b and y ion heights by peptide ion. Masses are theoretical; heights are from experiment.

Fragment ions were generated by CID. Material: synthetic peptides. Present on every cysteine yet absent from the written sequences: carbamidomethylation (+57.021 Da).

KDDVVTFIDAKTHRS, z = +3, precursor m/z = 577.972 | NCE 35
200.109|20 [y3(2+)]
244.129|40 [b2]
262.151|30 [y2]
314.680|50 [y5(2+)]
329.674|40 [b6(2+)]
350.198|290 [y6(2+)]
359.156|40 [b3]
399.210|100 [y3]
403.208|20 [b7(2+)]
407.712|30 [y7(2+)]
458.225|30 [b4]
459.750|30 [b8(2+)]
464.254|40 [y8(2+)]
500.258|350 [y4]
517.264|40 [b9(2+)]
537.788|120 [y9(2+)]
552.782|90 [b10(2+)]
557.293|110 [b5]
588.312|60 [y10(2+)]
628.353|90 [y5]
637.846|150 [y11(2+)]
658.341|50 [b6]
667.354|30 [b12(2+)]
687.380|180 [y12(2+)]
699.390|90 [y6]
735.883|60 [b13(2+)]
744.894|320 [y13(2+)]
802.407|999 [y14(2+)]
805.409|70 [b7]
813.934|70 [b14(2+)]
814.417|140 [y7]
918.493|20 [b8]
927.501|50 [y8]
1033.520|130 [b9]
1074.569|10 [y9]
1104.557|40 [b10]
1175.617|20 [y10]

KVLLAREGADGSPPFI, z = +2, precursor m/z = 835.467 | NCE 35
279.170|20 [y2]
341.255|10 [b3]
376.223|70 [y3]
454.339|20 [b4]
473.276|999 [y4]
525.376|20 [b5]
560.308|20 [y5]
599.333|40 [b12(2+)]
617.329|50 [y6]
647.859|90 [b13(2+)]
681.477|60 [b6]
696.386|80 [b14(2+)]
721.886|10 [y14(2+)]
732.356|10 [y7]
769.920|460 [b15(2+)]
771.420|120 [y15(2+)]
803.393|30 [y8]
810.520|50 [b7]
867.541|30 [b8]
938.578|70 [b9]
989.457|20 [y10]
1053.605|360 [b10]
1110.627|60 [b11]
1145.559|60 [y11]
1197.659|679 [b12]
1216.596|70 [y12]
1294.711|20 [b13]
1329.680|40 [y13]
1442.764|50 [y14]
1541.832|20 [y15]

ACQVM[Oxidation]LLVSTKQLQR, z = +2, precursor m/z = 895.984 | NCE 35
303.178|59 [y2]
360.134|106 [b3]
416.262|71 [y3]
459.202|106 [b4]
480.285|35 [y8(2+)]
544.320|294 [y4]
593.369|47 [y10(2+)]
606.237|59 [b5]
666.887|35 [y11(2+)]
672.415|165 [y5]
688.357|59 [b12(2+)]
716.421|94 [y12(2+)]
719.321|94 [b6]
744.899|35 [b13(2+)]
773.463|353 [y6]
780.451|118 [y13(2+)]
808.929|59 [b14(2+)]
832.406|423 [b7]
860.495|999 [y7]
931.474|188 [b8]
959.563|694 [y8]
1018.506|47 [b9]
1072.647|576 [y9]
1119.554|35 [b10]
1185.731|317 [y10]
1247.649|47 [b11]
1332.767|153 [y11]
1375.707|35 [b12]
1431.835|35 [y12]
1488.791|47 [b13]
1559.894|12 [y13]
1616.850|24 [b14]

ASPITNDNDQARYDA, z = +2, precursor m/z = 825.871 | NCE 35
368.145|20 [y3]
369.213|20 [b4]
470.261|20 [b5]
524.246|70 [y4]
595.283|40 [y5]
642.302|60 [b12(2+)]
699.331|20 [b7]
723.342|100 [y6]
746.837|999 [y13(2+)]
781.348|260 [b14(2+)]
790.353|30 [y14(2+)]
838.369|20 [y7]
928.401|20 [b9]
952.412|50 [y8]
1056.459|20 [b10]
1067.439|40 [y9]
1127.496|30 [b11]
1181.482|70 [y10]
1282.529|110 [y11]
1283.597|110 [b12]

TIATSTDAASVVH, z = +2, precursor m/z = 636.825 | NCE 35
215.139|183 [b2]
255.145|67 [y2]
286.176|50 [b3]
354.214|216 [y3]
387.224|300 [b4]
441.246|616 [y4]
443.717|33 [y9(2+)]
474.256|117 [b5]
494.241|83 [y10(2+)]
512.283|500 [y5]
529.759|383 [y11(2+)]
575.304|150 [b6]
583.320|383 [y6]
586.301|117 [y12(2+)]
690.330|183 [b7]
698.347|616 [y7]
761.368|133 [b8]
799.394|782 [y8]
832.405|250 [b9]
886.427|999 [y9]
919.437|117 [b10]
987.474|583 [y10]
1018.505|33 [b11]
1058.511|749 [y11]
1117.573|166 [b12]

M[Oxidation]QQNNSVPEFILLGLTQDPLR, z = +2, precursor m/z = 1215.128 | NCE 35
385.256|50 [y3]
500.283|30 [y4]
518.203|10 [b4]
628.341|20 [y5]
632.246|30 [b5]
719.278|30 [b6]
729.389|110 [y6]
818.346|90 [b7]
842.473|40 [y7]
899.495|350 [y8]
1012.579|130 [y9]
1013.552|60 [y18(2+)]
1044.442|10 [b9]
1077.581|20 [y19(2+)]
1125.663|220 [y10]
1191.510|20 [b10]
1238.747|70 [y11]
1304.594|40 [b11]
1385.815|50 [y12]
1417.678|30 [b12]
1514.858|40 [y13]
1530.762|80 [b13]
1587.784|10 [b14]
1611.911|999 [y14]
1700.868|30 [b15]
1710.979|60 [y15]
1798.011|30 [y16]
1912.054|20 [y17]
1929.974|10 [b17]

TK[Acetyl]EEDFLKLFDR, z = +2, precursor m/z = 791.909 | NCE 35
272.160|230 [b2]
290.146|70 [y2]
401.203|260 [b3]
437.214|470 [y3]
469.777|20 [y7(2+)]
527.290|10 [y8(2+)]
530.246|90 [b4]
550.298|879 [y4]
591.811|50 [y9(2+)]
645.273|260 [b5]
647.340|120 [b10(2+)]
656.333|250 [y10(2+)]
678.393|589 [y5]
741.385|300 [y11(2+)]
905.425|220 [b7]
938.546|799 [y7]
1033.520|70 [b8]
1053.573|490 [y8]
1146.604|340 [b9]
1182.615|579 [y9]
1293.672|270 [b10]
1311.658|999 [y10]
1408.699|440 [b11]

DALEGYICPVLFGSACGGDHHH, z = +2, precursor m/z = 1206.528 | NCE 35
429.198|20 [b4]
430.195|110 [y3]
486.219|30 [b5]
545.221|20 [y4]
591.231|10 [y11(2+)]
602.243|30 [y5]
647.773|40 [y12(2+)]
649.283|200 [b6]
659.264|80 [y6]
745.833|70 [y14(2+)]
762.367|180 [b7]
819.295|120 [y7]
825.849|140 [y15(2+)]
882.391|120 [y16(2+)]
890.332|120 [y8]
922.398|190 [b8]
963.922|100 [y17(2+)]
977.364|140 [y9]
992.433|430 [y18(2+)]
1019.450|20 [b9]
1034.386|759 [y10]
1056.954|120 [y19(2+)]
1113.496|110 [y20(2+)]
1118.519|170 [b10]
1128.994|230 [b21(2+)]
1149.015|470 [y21(2+)]
1181.454|549 [y11]
1231.603|110 [b11]
1294.538|509 [y12]
1378.671|130 [b12]
1393.607|60 [y13]
1435.693|30 [b13]
1490.659|999 [y14]
1522.725|20 [b14]
1593.762|20 [b15]
1650.690|589 [y15]
1753.792|20 [b16]
1763.774|130 [y16]
1926.837|10 [y17]
1982.862|30 [b19]
1983.859|60 [y18]